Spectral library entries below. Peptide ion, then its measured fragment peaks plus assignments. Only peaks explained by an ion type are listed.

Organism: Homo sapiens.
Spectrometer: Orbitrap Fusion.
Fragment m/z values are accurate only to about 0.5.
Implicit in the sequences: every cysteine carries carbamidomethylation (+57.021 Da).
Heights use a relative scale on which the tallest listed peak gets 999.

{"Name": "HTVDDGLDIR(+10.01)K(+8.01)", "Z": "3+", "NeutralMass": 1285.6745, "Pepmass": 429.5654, "peak_list": [[434.3, 999, "y3"], [549.3, 717, "y4"], [239.1, 367, "b2"], [453.2, 318, "b4"], [550.2, 282, "y4 isotope"], [607.2, 263, "b6-H2O"], [625.2, 229, "b6"], [137.1, 215, "y1-H2O"], [568.2, 174, "b5"], [155.2, 173, "y1"], [321.2, 171, "y2"], [416.3, 169, "y3-H2O"], [303.2, 158, "y2-H2O"], [719.4, 125, "y6"], [531.3, 115, "y4-H2O"], [626.2, 114, "b6 isotope"], [120.1, 105, "b2^2"], [338.2, 105, "b3"], [454.1, 90, "b4 isotope"], [608.2, 87, "b6-H2O isotope"], [949.4, 86, "y8"], [320.1, 85, "b3-H2O"], [217.7, 84, "y3^2"], [211.2, 81, "a2"], [569.3, 78, "b5 isotope"], [360.1, 75, "y6^2"], [662.4, 68, "y5"], [310.2, 59, "a3"]]}
Assignment confidence: 99%